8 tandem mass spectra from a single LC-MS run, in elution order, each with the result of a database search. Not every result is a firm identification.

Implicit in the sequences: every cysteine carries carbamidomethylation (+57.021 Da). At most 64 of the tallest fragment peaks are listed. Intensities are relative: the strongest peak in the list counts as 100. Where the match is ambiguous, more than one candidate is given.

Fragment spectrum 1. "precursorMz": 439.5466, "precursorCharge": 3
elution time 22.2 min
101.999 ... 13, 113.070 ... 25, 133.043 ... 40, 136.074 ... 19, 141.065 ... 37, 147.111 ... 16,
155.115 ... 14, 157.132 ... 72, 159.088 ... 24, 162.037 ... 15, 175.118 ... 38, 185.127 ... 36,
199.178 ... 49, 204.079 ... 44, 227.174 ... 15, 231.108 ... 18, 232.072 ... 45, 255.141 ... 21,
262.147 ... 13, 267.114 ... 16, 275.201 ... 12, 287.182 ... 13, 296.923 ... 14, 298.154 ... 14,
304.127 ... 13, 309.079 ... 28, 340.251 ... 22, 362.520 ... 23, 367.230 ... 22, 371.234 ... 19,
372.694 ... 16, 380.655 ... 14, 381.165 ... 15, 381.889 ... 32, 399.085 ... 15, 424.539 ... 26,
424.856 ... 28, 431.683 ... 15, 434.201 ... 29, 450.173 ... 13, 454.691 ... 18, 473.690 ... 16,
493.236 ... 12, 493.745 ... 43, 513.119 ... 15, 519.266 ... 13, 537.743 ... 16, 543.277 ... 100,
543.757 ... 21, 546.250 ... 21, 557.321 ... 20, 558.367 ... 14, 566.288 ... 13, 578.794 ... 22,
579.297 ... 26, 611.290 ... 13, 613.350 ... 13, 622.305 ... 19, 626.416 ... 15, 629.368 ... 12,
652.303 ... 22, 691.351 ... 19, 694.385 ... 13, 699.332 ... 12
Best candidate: CAVYEHWVPR
Confidence: 98%
Alternative assignments: -
Mods: only the fixed ones
Mass error: +3.6 ppm
Stretches of unproven order: Y4-E5, V8-P9
Assignments:
101.999 ... 13 <?>, 113.070 ... 25 <?>, 133.043 ... 40 <a1>, 136.074 ... 19 <immonium Y>, 141.065 ... 37 <?>, 147.111 ... 16 <?>,
155.115 ... 14 <?>, 157.132 ... 72 <?>, 159.088 ... 24 <immonium W>, 162.037 ... 15 <?>, 175.118 ... 38 <y1>, 185.127 ... 36 <?>,
199.178 ... 49 <?>, 204.079 ... 44 <a2>, 227.174 ... 15 <?>, 231.108 ... 18 <?>, 232.072 ... 45 <b2>, 255.141 ... 21 <y2-NH3>,
262.147 ... 13 <?>, 267.114 ... 16 <?>, 275.201 ... 12 <?>, 287.182 ... 13 <?>, 296.923 ... 14 <?>, 298.154 ... 14 <?>,
304.127 ... 13 <?>, 309.079 ... 28 <?>, 340.251 ... 22 <?>, 362.520 ... 23 <y8(3+)>, 367.230 ... 22 <?>, 371.234 ... 19 <y3>,
372.694 ... 16 <?>, 380.655 ... 14 <b6(2+)>, 381.165 ... 15 <?>, 381.889 ... 32 <?>, 399.085 ... 15 <?>, 424.539 ... 26 <?>,
424.856 ... 28 <?>, 431.683 ... 15 <?>, 434.201 ... 29 <?>, 450.173 ... 13 <?>, 454.691 ... 18 <?>, 473.690 ... 16 <b7(2+)>,
493.236 ... 12 <?>, 493.745 ... 43 <y7(2+)>, 513.119 ... 15 <?>, 519.266 ... 13 <?>, 537.743 ... 16 <?>, 543.277 ... 100 <y8(2+)>,
543.757 ... 21 <?>, 546.250 ... 21 <?>, 557.321 ... 20 <y4>, 558.367 ... 14 <?>, 566.288 ... 13 <?>, 578.794 ... 22 <y9(2+)>,
579.297 ... 26 <y9(2+) 13C>, 611.290 ... 13 <?>, 613.350 ... 13 <?>, 622.305 ... 19 <?>, 626.416 ... 15 <?>, 629.368 ... 12 <?>,
652.303 ... 22 <?>, 691.351 ... 19 <?>, 694.385 ... 13 <y5>, 699.332 ... 12 <?>

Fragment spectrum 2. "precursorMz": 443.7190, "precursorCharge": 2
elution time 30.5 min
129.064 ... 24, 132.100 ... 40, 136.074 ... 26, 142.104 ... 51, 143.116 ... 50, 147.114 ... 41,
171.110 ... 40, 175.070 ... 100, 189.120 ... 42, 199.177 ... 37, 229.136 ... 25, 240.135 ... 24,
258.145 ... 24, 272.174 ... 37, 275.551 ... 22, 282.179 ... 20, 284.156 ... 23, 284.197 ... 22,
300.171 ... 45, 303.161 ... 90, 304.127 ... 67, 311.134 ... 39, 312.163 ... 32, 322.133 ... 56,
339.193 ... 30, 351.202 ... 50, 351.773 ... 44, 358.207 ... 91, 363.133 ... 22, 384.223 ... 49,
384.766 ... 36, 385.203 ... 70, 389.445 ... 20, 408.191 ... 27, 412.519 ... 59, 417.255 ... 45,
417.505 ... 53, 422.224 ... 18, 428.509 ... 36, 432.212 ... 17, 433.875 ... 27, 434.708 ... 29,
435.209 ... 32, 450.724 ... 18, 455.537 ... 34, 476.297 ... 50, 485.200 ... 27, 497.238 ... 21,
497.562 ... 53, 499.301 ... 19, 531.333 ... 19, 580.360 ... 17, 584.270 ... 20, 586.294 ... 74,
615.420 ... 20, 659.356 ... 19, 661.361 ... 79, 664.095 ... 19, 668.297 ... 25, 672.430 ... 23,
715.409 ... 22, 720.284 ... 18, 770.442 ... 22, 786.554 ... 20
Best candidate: SSFYVNGL
Confidence: 98%
Alternative assignments: -
Mods: none
Mass error: +0.2 ppm
Stretches of unproven order: none
Assignments:
129.064 ... 24 <?>, 132.100 ... 40 <y1>, 136.074 ... 26 <immonium Y>, 142.104 ... 51 <?>, 143.116 ... 50 <?>, 147.114 ... 41 <?>,
171.110 ... 40 <y2-H2O>, 175.070 ... 100 <b2>, 189.120 ... 42 <y2>, 199.177 ... 37 <?>, 229.136 ... 25 <?>, 240.135 ... 24 <?>,
258.145 ... 24 <?>, 272.174 ... 37 <?>, 275.551 ... 22 <?>, 282.179 ... 20 <?>, 284.156 ... 23 <?>, 284.197 ... 22 <?>,
300.171 ... 45 <?>, 303.161 ... 90 <y3>, 304.127 ... 67 <b3-H2O>, 311.134 ... 39 <?>, 312.163 ... 32 <?>, 322.133 ... 56 <b3>,
339.193 ... 30 <?>, 351.202 ... 50 <?>, 351.773 ... 44 <?>, 358.207 ... 91 <?>, 363.133 ... 22 <?>, 384.223 ... 49 <?>,
384.766 ... 36 <?>, 385.203 ... 70 <y4-NH3>, 389.445 ... 20 <?>, 408.191 ... 27 <?>, 412.519 ... 59 <?>, 417.255 ... 45 <?>,
417.505 ... 53 <?>, 422.224 ... 18 <?>, 428.509 ... 36 <?>, 432.212 ... 17 <?>, 433.875 ... 27 <?>, 434.708 ... 29 <prec-H2O(2+)>,
435.209 ... 32 <prec-H2O(2+) 13C>, 450.724 ... 18 <?>, 455.537 ... 34 <?>, 476.297 ... 50 <?>, 485.200 ... 27 <b4>, 497.238 ... 21 <?>,
497.562 ... 53 <?>, 499.301 ... 19 <?>, 531.333 ... 19 <?>, 580.360 ... 17 <?>, 584.270 ... 20 <b5>, 586.294 ... 74 <?>,
615.420 ... 20 <?>, 659.356 ... 19 <?>, 661.361 ... 79 <?>, 664.095 ... 19 <?>, 668.297 ... 25 <?>, 672.430 ... 23 <?>,
715.409 ... 22 <?>, 720.284 ... 18 <?>, 770.442 ... 22 <?>, 786.554 ... 20 <?>

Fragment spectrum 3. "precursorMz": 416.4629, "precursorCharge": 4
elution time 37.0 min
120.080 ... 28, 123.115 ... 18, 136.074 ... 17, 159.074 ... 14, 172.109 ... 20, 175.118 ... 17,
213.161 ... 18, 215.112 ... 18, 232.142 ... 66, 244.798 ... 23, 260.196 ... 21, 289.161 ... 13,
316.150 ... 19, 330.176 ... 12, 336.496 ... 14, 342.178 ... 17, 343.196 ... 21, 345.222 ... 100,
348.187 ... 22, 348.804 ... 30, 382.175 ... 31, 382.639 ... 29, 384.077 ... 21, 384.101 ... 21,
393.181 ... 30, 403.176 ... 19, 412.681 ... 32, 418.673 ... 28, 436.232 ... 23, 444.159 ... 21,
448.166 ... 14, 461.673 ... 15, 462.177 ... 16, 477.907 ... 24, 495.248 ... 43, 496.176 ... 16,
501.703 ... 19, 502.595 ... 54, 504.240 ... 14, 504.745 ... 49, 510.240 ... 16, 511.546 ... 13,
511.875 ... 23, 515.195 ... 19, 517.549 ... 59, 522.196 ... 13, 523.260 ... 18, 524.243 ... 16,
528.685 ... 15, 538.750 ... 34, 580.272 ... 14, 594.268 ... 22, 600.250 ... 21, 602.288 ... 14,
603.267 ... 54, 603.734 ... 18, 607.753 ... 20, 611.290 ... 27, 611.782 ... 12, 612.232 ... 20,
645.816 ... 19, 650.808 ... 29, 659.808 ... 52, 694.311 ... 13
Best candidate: TGAIVDVPVGEELLGR with a potassium ion in place of a proton (+37.956 Da) (unlocalised)
Confidence: 40%
Alternative assignments: anything else (60%)
Assignments:
120.080 ... 28 <?>, 123.115 ... 18 <?>, 136.074 ... 17 <?>, 159.074 ... 14 <b2>, 172.109 ... 20 <?>, 175.118 ... 17 <y1>,
213.161 ... 18 <?>, 215.112 ... 18 <y2-NH3>, 232.142 ... 66 <y2>, 244.798 ... 23 <?>, 260.196 ... 21 <?>, 289.161 ... 13 <?>,
316.150 ... 19 <?>, 330.176 ... 12 <?>, 336.496 ... 14 <?>, 342.178 ... 17 <?>, 343.196 ... 21 <b4>, 345.222 ... 100 <y3>,
348.187 ... 22 <?>, 348.804 ... 30 <?>, 382.175 ... 31 <?>, 382.639 ... 29 <?>, 384.077 ... 21 <?>, 384.101 ... 21 <?>,
393.181 ... 30 <?>, 403.176 ... 19 <?>, 412.681 ... 32 <?>, 418.673 ... 28 <?>, 436.232 ... 23 <?>, 444.159 ... 21 <?>,
448.166 ... 14 <?>, 461.673 ... 15 <?>, 462.177 ... 16 <?>, 477.907 ... 24 <?>, 495.248 ... 43 <y9-H2O(2+)>, 496.176 ... 16 <?>,
501.703 ... 19 <?>, 502.595 ... 54 <?>, 504.240 ... 14 <y9(2+)>, 504.745 ... 49 <?>, 510.240 ... 16 <?>, 511.546 ... 13 <?>,
511.875 ... 23 <?>, 515.195 ... 19 <?>, 517.549 ... 59 <?>, 522.196 ... 13 <?>, 523.260 ... 18 <?>, 524.243 ... 16 <?>,
528.685 ... 15 <?>, 538.750 ... 34 <?>, 580.272 ... 14 <?>, 594.268 ... 22 <?>, 600.250 ... 21 <?>, 602.288 ... 14 <y11-H2O(2+)>,
603.267 ... 54 <?>, 603.734 ... 18 <?>, 607.753 ... 20 <?>, 611.290 ... 27 <y11(2+)>, 611.782 ... 12 <?>, 612.232 ... 20 <?>,
645.816 ... 19 <?>, 650.808 ... 29 <?>, 659.808 ... 52 <?>, 694.311 ... 13 <?>

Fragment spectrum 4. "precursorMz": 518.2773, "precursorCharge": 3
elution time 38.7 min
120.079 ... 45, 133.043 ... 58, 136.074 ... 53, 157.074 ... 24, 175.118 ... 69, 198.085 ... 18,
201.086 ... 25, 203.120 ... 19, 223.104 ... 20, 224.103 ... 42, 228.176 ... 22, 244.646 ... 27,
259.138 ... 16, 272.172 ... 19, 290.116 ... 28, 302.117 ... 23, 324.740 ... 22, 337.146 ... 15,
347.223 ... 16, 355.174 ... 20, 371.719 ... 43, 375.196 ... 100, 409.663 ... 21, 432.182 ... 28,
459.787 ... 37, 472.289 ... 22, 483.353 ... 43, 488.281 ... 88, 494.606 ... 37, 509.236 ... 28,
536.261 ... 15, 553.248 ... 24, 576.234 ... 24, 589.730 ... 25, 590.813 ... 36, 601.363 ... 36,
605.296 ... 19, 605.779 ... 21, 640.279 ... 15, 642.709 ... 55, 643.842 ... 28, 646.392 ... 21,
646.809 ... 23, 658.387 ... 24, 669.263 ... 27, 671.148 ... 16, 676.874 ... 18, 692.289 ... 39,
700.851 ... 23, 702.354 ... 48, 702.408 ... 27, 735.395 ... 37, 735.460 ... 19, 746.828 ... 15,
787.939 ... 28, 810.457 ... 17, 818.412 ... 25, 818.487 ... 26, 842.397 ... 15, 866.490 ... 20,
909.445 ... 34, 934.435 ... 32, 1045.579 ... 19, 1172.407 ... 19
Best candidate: [Carbamyl]-SYSKLLCGLLAER
Confidence: 70%
Alternative assignments: SYSK[Carbamyl]LLCGLLAER (15%); anything else (15%)
The peaks do not settle the modification site.
Assignments under the best match:
120.079 ... 45 <?>, 133.043 ... 58 <immonium C(cam)>, 136.074 ... 53 <immonium Y>, 157.074 ... 24 <?>, 175.118 ... 69 <y1>, 198.085 ... 18 <?>,
201.086 ... 25 <?>, 203.120 ... 19 <?>, 223.104 ... 20 <?>, 224.103 ... 42 <?>, 228.176 ... 22 <?>, 244.646 ... 27 <y4(2+)>,
259.138 ... 16 <?>, 272.172 ... 19 <?>, 290.116 ... 28 <?>, 302.117 ... 23 <?>, 324.740 ... 22 <?>, 337.146 ... 15 <?>,
347.223 ... 16 <?>, 355.174 ... 20 <?>, 371.719 ... 43 <?>, 375.196 ... 100 <y3>, 409.663 ... 21 <?>, 432.182 ... 28 <?>,
459.787 ... 37 <?>, 472.289 ... 22 <?>, 483.353 ... 43 <?>, 488.281 ... 88 <y4>, 494.606 ... 37 <?>, 509.236 ... 28 <b4>,
536.261 ... 15 <?>, 553.248 ... 24 <?>, 576.234 ... 24 <?>, 589.730 ... 25 <?>, 590.813 ... 36 <?>, 601.363 ... 36 <y5>,
605.296 ... 19 <b5-NH3>, 605.779 ... 21 <?>, 640.279 ... 15 <?>, 642.709 ... 55 <?>, 643.842 ... 28 <?>, 646.392 ... 21 <?>,
646.809 ... 23 <?>, 658.387 ... 24 <y6>, 669.263 ... 27 <?>, 671.148 ... 16 <?>, 676.874 ... 18 <?>, 692.289 ... 39 <?>,
700.851 ... 23 <?>, 702.354 ... 48 <?>, 702.408 ... 27 <?>, 735.395 ... 37 <b6>, 735.460 ... 19 <?>, 746.828 ... 15 <?>,
787.939 ... 28 <?>, 810.457 ... 17 <?>, 818.412 ... 25 <y7>, 818.487 ... 26 <?>, 842.397 ... 15 <?>, 866.490 ... 20 <?>,
909.445 ... 34 <?>, 934.435 ... 32 <b8-H2O>, 1045.579 ... 19 <?>, 1172.407 ... 19 <?>

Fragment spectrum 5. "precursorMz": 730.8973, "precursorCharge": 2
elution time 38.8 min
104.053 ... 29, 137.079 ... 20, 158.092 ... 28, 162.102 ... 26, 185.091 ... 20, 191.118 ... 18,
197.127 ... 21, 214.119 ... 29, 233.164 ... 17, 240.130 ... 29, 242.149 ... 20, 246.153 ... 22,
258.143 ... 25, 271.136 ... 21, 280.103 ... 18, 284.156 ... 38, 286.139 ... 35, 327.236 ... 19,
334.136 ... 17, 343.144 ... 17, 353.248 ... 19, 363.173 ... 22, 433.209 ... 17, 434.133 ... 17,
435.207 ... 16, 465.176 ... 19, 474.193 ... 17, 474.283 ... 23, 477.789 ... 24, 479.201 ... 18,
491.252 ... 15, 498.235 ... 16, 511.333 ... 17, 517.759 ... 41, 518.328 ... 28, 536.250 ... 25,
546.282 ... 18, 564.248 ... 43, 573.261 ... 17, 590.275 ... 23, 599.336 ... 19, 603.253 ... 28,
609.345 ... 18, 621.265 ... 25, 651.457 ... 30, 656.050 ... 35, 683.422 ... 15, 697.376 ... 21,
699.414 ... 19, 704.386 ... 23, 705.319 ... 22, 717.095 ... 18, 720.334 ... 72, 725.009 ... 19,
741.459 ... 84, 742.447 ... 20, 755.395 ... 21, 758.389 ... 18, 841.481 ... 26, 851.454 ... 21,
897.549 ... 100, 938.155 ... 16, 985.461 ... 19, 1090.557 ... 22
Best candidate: ADVMFGVPSVIVAR
Confidence: 25%
Alternative assignments: anything else (75%)
Assignments:
104.053 ... 29 <immonium M>, 137.079 ... 20 <?>, 158.092 ... 28 <y1-NH3>, 162.102 ... 26 <?>, 185.091 ... 20 <?>, 191.118 ... 18 <?>,
197.127 ... 21 <?>, 214.119 ... 29 <?>, 233.164 ... 17 <?>, 240.130 ... 29 <?>, 242.149 ... 20 <?>, 246.153 ... 22 <y2>,
258.143 ... 25 <a3>, 271.136 ... 21 <?>, 280.103 ... 18 <?>, 284.156 ... 38 <?>, 286.139 ... 35 <b3>, 327.236 ... 19 <?>,
334.136 ... 17 <?>, 343.144 ... 17 <?>, 353.248 ... 19 <?>, 363.173 ... 22 <?>, 433.209 ... 17 <?>, 434.133 ... 17 <?>,
435.207 ... 16 <VMFG internal>, 465.176 ... 19 <?>, 474.193 ... 17 <?>, 474.283 ... 23 <?>, 477.789 ... 24 <?>, 479.201 ... 18 <?>,
491.252 ... 15 <?>, 498.235 ... 16 <?>, 511.333 ... 17 <?>, 517.759 ... 41 <?>, 518.328 ... 28 <?>, 536.250 ... 25 <a5>,
546.282 ... 18 <?>, 564.248 ... 43 <b5>, 573.261 ... 17 <?>, 590.275 ... 23 <?>, 599.336 ... 19 <?>, 603.253 ... 28 <b6-H2O>,
609.345 ... 18 <?>, 621.265 ... 25 <b6>, 651.457 ... 30 <?>, 656.050 ... 35 <?>, 683.422 ... 15 <?>, 697.376 ... 21 <?>,
699.414 ... 19 <?>, 704.386 ... 23 <?>, 705.319 ... 22 <?>, 717.095 ... 18 <?>, 720.334 ... 72 <b7>, 725.009 ... 19 <?>,
741.459 ... 84 <y7>, 742.447 ... 20 <?>, 755.395 ... 21 <?>, 758.389 ... 18 <?>, 841.481 ... 26 <?>, 851.454 ... 21 <?>,
897.549 ... 100 <y9>, 938.155 ... 16 <?>, 985.461 ... 19 <?>, 1090.557 ... 22 <?>

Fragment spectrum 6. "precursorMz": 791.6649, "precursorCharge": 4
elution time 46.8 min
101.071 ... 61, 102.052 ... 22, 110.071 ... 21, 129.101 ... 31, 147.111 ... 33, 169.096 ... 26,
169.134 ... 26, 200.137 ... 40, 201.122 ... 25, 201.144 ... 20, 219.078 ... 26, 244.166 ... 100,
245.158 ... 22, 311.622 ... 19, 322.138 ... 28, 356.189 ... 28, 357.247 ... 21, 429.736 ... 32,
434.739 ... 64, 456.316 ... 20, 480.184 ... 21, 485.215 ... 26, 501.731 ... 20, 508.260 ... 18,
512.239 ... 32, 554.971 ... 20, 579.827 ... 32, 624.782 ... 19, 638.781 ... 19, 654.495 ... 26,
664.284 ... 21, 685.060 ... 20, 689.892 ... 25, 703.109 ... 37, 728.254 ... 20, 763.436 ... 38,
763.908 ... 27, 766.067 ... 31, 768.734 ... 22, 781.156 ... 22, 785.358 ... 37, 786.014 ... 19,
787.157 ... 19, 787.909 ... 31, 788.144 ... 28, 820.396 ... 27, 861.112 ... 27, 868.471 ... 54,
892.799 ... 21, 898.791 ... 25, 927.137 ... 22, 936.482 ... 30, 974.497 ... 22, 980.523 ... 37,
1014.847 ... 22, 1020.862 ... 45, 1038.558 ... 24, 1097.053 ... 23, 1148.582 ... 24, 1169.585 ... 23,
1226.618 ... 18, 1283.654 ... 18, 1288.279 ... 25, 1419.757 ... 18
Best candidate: NLQLDYVDLYLIHFPVSVKPGEEVIPK, carrying a calcium ion in place of two protons (+37.947 Da) at an undetermined site
Confidence: 40%
Alternative assignments: anything else (60%)
Assignments:
101.071 ... 61 <immonium Q>, 102.052 ... 22 <?>, 110.071 ... 21 <immonium H>, 129.101 ... 31 <y1-H2O>, 147.111 ... 33 <y1>, 169.096 ... 26 <?>,
169.134 ... 26 <?>, 200.137 ... 40 <a2>, 201.122 ... 25 <?>, 201.144 ... 20 <?>, 219.078 ... 26 <?>, 244.166 ... 100 <y2>,
245.158 ... 22 <?>, 311.622 ... 19 <?>, 322.138 ... 28 <?>, 356.189 ... 28 <b3>, 357.247 ... 21 <y3>, 429.736 ... 32 <?>,
434.739 ... 64 <y8(2+)>, 456.316 ... 20 <y4>, 480.184 ... 21 <?>, 485.215 ... 26 <?>, 501.731 ... 20 <?>, 508.260 ... 18 <?>,
512.239 ... 32 <?>, 554.971 ... 20 <y15(3+)>, 579.827 ... 32 <?>, 624.782 ... 19 <?>, 638.781 ... 19 <?>, 654.495 ... 26 <?>,
664.284 ... 21 <?>, 685.060 ... 20 <?>, 689.892 ... 25 <y13(2+)>, 703.109 ... 37 <?>, 728.254 ... 20 <?>, 763.436 ... 38 <y14(2+)>,
763.908 ... 27 <?>, 766.067 ... 31 <b19(3+)>, 768.734 ... 22 <?>, 781.156 ... 22 <?>, 785.358 ... 37 <?>, 786.014 ... 19 <?>,
787.157 ... 19 <prec-H2O(4+)>, 787.909 ... 31 <?>, 788.144 ... 28 <?>, 820.396 ... 27 <?>, 861.112 ... 27 <?>, 868.471 ... 54 <y8>,
892.799 ... 21 <?>, 898.791 ... 25 <?>, 927.137 ... 22 <?>, 936.482 ... 30 <b24(3+)>, 974.497 ... 22 <?>, 980.523 ... 37 <?>,
1014.847 ... 22 <?>, 1020.862 ... 45 <?>, 1038.558 ... 24 <?>, 1097.053 ... 23 <?>, 1148.582 ... 24 <b19(2+)>, 1169.585 ... 23 <?>,
1226.618 ... 18 <?>, 1283.654 ... 18 <?>, 1288.279 ... 25 <?>, 1419.757 ... 18 <?>

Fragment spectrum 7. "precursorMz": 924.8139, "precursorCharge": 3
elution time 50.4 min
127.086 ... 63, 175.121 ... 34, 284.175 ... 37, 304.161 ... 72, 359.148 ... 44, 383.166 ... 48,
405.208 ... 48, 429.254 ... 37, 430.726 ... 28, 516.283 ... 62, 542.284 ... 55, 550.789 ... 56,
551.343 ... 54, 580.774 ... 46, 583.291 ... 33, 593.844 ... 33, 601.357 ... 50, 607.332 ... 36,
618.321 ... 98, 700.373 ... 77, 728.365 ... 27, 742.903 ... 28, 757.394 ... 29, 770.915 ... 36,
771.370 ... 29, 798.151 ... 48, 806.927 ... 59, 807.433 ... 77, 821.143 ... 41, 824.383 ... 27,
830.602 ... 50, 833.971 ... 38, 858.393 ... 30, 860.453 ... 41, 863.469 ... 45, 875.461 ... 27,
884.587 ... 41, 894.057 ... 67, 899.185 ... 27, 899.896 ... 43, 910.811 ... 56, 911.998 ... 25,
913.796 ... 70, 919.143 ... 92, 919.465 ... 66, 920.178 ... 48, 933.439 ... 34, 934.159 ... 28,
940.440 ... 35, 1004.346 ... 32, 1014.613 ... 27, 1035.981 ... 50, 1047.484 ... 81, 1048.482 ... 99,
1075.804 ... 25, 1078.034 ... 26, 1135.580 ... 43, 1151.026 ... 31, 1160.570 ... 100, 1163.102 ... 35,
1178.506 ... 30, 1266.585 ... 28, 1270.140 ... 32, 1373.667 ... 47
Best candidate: [Carbamyl]-NVRPDYLKAIWNVINWENVTER
Confidence: 45%
Alternative assignments: anything else (55%)
Assignments:
127.086 ... 63 <?>, 175.121 ... 34 <y1>, 284.175 ... 37 <?>, 304.161 ... 72 <y2>, 359.148 ... 44 <?>, 383.166 ... 48 <?>,
405.208 ... 48 <y3>, 429.254 ... 37 <?>, 430.726 ... 28 <?>, 516.283 ... 62 <?>, 542.284 ... 55 <b9-NH3(2+)>, 550.789 ... 56 <b9(2+)>,
551.343 ... 54 <?>, 580.774 ... 46 <y9(2+)>, 583.291 ... 33 <?>, 593.844 ... 33 <?>, 601.357 ... 50 <?>, 607.332 ... 36 <b10(2+)>,
618.321 ... 98 <y5>, 700.373 ... 77 <b11(2+)>, 728.365 ... 27 <?>, 742.903 ... 28 <?>, 757.394 ... 29 <b12(2+)>, 770.915 ... 36 <?>,
771.370 ... 29 <y12-H2O(2+)>, 798.151 ... 48 <?>, 806.927 ... 59 <b13(2+)>, 807.433 ... 77 <b13(2+) 13C>, 821.143 ... 41 <?>, 824.383 ... 27 <?>,
830.602 ... 50 <?>, 833.971 ... 38 <?>, 858.393 ... 30 <?>, 860.453 ... 41 <?>, 863.469 ... 45 <b14(2+)>, 875.461 ... 27 <?>,
884.587 ... 41 <?>, 894.057 ... 67 <?>, 899.185 ... 27 <?>, 899.896 ... 43 <?>, 910.811 ... 56 <?>, 911.998 ... 25 <b15-NH3(2+)>,
913.796 ... 70 <?>, 919.143 ... 92 <prec-NH3(3+)>, 919.465 ... 66 <?>, 920.178 ... 48 <?>, 933.439 ... 34 <y7>, 934.159 ... 28 <?>,
940.440 ... 35 <?>, 1004.346 ... 32 <?>, 1014.613 ... 27 <?>, 1035.981 ... 50 <?>, 1047.484 ... 81 <y8>, 1048.482 ... 99 <y8 13C>,
1075.804 ... 25 <?>, 1078.034 ... 26 <b17(2+)>, 1135.580 ... 43 <?>, 1151.026 ... 31 <?>, 1160.570 ... 100 <y9>, 1163.102 ... 35 <?>,
1178.506 ... 30 <?>, 1266.585 ... 28 <?>, 1270.140 ... 32 <?>, 1373.667 ... 47 <y11>

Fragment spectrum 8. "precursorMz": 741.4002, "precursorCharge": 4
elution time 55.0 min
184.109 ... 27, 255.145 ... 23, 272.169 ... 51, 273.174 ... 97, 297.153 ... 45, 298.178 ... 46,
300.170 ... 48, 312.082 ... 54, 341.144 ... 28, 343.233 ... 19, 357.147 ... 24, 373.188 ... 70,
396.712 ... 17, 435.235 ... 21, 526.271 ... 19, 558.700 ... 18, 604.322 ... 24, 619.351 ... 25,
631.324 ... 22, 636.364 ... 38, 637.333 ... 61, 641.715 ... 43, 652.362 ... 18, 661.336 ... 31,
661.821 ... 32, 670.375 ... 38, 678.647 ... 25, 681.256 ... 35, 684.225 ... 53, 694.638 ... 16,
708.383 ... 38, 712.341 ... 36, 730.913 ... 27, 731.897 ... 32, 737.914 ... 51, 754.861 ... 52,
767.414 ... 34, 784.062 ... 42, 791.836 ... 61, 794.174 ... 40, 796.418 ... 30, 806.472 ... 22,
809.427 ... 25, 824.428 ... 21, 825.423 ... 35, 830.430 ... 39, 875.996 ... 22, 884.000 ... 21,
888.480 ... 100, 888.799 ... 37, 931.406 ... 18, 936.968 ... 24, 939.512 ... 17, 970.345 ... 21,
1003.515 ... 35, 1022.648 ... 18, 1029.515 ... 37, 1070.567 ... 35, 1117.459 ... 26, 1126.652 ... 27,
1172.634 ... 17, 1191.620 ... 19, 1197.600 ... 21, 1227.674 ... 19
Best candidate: WLPAGDALLQMITIHLPSPVTAQK[Carbamyl]YR
Confidence: 40%
Alternative assignments: anything else (60%)
Assignments:
184.109 ... 27 <?>, 255.145 ... 23 <y3(2+)>, 272.169 ... 51 <?>, 273.174 ... 97 <?>, 297.153 ... 45 <?>, 298.178 ... 46 <?>,
300.170 ... 48 <b2>, 312.082 ... 54 <?>, 341.144 ... 28 <?>, 343.233 ... 19 <?>, 357.147 ... 24 <?>, 373.188 ... 70 <?>,
396.712 ... 17 <?>, 435.235 ... 21 <?>, 526.271 ... 19 <?>, 558.700 ... 18 <?>, 604.322 ... 24 <?>, 619.351 ... 25 <?>,
631.324 ... 22 <?>, 636.364 ... 38 <?>, 637.333 ... 61 <y4>, 641.715 ... 43 <?>, 652.362 ... 18 <?>, 661.336 ... 31 <?>,
661.821 ... 32 <?>, 670.375 ... 38 <?>, 678.647 ... 25 <?>, 681.256 ... 35 <?>, 684.225 ... 53 <?>, 694.638 ... 16 <?>,
708.383 ... 38 <y5>, 712.341 ... 36 <?>, 730.913 ... 27 <?>, 731.897 ... 32 <?>, 737.914 ... 51 <?>, 754.861 ... 52 <?>,
767.414 ... 34 <?>, 784.062 ... 42 <?>, 791.836 ... 61 <?>, 794.174 ... 40 <?>, 796.418 ... 30 <?>, 806.472 ... 22 <?>,
809.427 ... 25 <y6>, 824.428 ... 21 <b8>, 825.423 ... 35 <?>, 830.430 ... 39 <?>, 875.996 ... 22 <?>, 884.000 ... 21 <y15(2+)>,
888.480 ... 100 <y24(3+)>, 888.799 ... 37 <?>, 931.406 ... 18 <?>, 936.968 ... 24 <?>, 939.512 ... 17 <?>, 970.345 ... 21 <?>,
1003.515 ... 35 <?>, 1022.648 ... 18 <?>, 1029.515 ... 37 <?>, 1070.567 ... 35 <?>, 1117.459 ... 26 <?>, 1126.652 ... 27 <y19(2+)>,
1172.634 ... 17 <?>, 1191.620 ... 19 <?>, 1197.600 ... 21 <?>, 1227.674 ... 19 <b23(2+)>

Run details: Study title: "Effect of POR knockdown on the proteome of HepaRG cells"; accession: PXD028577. Sample origin: Homo sapiens. Conditions of this sample: strain: HepaRG; material: differentiated HepaRG cells. Digestion was done with trypsin. Instrument of acquisition: 6550 iFunnel Q-TOF LC/MS.